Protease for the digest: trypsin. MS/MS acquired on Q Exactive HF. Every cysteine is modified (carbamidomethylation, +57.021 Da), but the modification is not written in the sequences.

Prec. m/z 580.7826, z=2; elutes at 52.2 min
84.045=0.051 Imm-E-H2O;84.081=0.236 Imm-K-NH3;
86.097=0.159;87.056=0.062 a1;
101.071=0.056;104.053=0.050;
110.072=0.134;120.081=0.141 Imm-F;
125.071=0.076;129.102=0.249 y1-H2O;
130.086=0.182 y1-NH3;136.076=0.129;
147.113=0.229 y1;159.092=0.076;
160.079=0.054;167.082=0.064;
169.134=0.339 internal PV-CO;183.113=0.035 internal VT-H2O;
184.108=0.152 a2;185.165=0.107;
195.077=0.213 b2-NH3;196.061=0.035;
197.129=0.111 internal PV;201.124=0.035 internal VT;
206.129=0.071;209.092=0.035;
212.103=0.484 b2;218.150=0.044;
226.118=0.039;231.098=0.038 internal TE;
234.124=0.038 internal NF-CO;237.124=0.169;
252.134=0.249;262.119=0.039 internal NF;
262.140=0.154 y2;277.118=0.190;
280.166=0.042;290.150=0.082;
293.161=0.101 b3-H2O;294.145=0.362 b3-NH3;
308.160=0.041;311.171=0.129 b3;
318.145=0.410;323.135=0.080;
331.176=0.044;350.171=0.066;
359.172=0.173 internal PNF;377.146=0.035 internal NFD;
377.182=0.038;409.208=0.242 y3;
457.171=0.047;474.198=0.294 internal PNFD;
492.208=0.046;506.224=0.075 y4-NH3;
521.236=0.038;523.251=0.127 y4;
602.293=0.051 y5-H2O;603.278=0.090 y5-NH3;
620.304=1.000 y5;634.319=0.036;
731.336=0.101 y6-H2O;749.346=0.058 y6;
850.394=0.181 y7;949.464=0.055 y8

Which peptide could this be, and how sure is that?
NPVTEPNFDK [99%]

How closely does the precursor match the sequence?
The theoretical m/z is 580.7828, which gives an error of -0.3 ppm.

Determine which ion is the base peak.
Peak at m/z 620.304, assigned y5: the last 5 residues (PNFDK), charge 1+.

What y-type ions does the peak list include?
y1, y2, y3, y4, y5, y6, y7 and y8.